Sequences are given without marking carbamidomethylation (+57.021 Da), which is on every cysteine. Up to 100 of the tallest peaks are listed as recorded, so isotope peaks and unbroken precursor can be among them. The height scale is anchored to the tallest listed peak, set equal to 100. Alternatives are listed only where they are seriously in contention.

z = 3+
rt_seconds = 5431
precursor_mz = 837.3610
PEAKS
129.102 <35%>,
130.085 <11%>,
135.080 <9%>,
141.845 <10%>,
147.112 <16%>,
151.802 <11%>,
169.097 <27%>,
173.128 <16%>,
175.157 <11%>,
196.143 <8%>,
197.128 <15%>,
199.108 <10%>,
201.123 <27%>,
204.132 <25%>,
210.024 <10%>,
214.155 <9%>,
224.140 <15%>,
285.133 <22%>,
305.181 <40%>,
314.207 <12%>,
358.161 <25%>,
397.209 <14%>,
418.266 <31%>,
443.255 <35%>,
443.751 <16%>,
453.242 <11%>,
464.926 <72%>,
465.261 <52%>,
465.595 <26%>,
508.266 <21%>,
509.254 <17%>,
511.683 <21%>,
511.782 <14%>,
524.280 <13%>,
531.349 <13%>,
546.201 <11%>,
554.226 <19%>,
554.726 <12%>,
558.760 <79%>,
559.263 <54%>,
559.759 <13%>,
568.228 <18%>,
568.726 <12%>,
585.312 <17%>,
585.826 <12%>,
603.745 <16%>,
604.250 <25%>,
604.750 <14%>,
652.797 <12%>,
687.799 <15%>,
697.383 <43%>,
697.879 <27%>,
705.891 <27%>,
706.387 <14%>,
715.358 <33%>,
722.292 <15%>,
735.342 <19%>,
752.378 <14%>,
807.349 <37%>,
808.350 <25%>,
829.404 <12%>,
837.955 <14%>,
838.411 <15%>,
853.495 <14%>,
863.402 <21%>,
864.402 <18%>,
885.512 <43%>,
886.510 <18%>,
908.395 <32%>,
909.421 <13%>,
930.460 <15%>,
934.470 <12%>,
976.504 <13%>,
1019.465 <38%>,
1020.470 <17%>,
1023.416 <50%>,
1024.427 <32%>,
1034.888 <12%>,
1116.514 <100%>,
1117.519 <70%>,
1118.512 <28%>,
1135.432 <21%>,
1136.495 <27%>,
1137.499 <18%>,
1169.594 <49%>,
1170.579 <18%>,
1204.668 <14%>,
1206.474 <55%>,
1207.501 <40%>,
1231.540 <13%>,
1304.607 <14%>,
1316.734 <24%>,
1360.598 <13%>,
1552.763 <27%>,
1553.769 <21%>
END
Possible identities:
  DN(-nh3)GEFSHHDLAPALDTGTTEEDR, probability 0.35
  something unlisted, probability 0.65
Precursor neutral mass: 2509.061 Da
Fragment ions:
y7: 807.349
y8: 908.395
y9: 1023.416
y10: 1136.495
y12: 1304.607
y12^2: 652.797
b9^2: 511.683
b10: 1135.432
b10^2: 568.228
b11: 1206.474
b11^2: 603.745
b13^2: 687.799
b10^2 13C: 568.726
y7 13C: 808.350
y9 13C: 1024.427
y10 13C: 1137.499

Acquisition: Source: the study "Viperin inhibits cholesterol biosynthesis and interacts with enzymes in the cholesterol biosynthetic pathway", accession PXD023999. Sample from Homo sapiens. The sample: strain: HEK293T; material: cells; genotype: 3x-FLAG empty vector; treatment: anti-FLAG pull-down; extract: anti-FLAG immunoprecipitation. Proteins were cut into peptides with trypsin. Acquisition: HCD on Orbitrap Fusion.